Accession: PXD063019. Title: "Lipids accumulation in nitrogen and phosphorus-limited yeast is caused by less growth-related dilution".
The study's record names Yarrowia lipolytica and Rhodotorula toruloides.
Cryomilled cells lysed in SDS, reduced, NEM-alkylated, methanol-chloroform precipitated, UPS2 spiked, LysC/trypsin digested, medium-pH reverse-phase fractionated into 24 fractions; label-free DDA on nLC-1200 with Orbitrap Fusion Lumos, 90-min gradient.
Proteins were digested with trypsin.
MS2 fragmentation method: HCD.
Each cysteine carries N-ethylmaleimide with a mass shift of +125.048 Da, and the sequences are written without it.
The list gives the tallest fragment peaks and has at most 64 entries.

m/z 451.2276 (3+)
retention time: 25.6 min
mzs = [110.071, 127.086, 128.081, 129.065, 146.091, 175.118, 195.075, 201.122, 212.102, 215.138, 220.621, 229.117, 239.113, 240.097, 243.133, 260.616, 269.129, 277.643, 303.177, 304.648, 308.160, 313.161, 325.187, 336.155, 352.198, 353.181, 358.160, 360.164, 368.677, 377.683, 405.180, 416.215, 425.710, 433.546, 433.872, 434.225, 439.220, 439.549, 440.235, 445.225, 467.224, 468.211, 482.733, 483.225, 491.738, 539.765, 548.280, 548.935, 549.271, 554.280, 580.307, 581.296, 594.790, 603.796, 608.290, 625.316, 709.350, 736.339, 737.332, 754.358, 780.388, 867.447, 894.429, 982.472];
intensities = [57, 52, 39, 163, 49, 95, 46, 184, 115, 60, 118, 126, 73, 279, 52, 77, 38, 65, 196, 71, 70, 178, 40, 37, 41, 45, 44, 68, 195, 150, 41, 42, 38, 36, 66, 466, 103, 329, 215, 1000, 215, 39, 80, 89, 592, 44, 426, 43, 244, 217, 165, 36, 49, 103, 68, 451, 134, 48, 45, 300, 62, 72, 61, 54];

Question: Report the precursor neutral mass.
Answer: It is 1350.661 Da, since (m/z − 1.00728) × 3 gives that value.

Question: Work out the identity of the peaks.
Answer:
ion	m/z
imm(H)	110.07
y1	175.12
internal LD-CO	201.12
internal LE-CO	215.14
y3^2	220.62
internal LD	229.12
b2-H2O	239.11
b2-NH3	240.10
internal LE	243.13
y4-NH3^2	269.13
y4^2	277.64
y2	303.18
y5-NH3^2	304.65
y5^2	313.16
b3-H2O	352.20
b3-NH3	353.18
internal DLE	358.16
y6-H2O^2	368.68
y6^2	377.68
y7-NH3^2	425.71
y7^2	434.23
y3	440.24
precursor-H2O^3	445.23
b4-H2O	467.22
b4-NH3	468.21
y8-H2O^2	482.73
y8-NH3^2	483.23
y8^2	491.74
y9-NH3^2	539.77
y9^2	548.28
y4	554.28
b5-H2O	580.31
b5-NH3	581.30
y10-NH3^2	603.80
y5-NH3	608.29
y5	625.32
b6-H2O	709.35
y6-NH3	737.33
y6	754.36
b7-H2O	780.39
y7	867.45
b8-H2O	894.43
y8	982.47

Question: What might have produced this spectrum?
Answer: QQLDLEANHQR (prob. 99%)

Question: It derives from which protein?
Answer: P-loop containing nucleoside triphosphate hydrolase protein (AAT19DRAFT_11777, A0A2S9ZVH6, Rhodotorula toruloides), residues 930 to 940 (other genes whose proteins hold it: 1).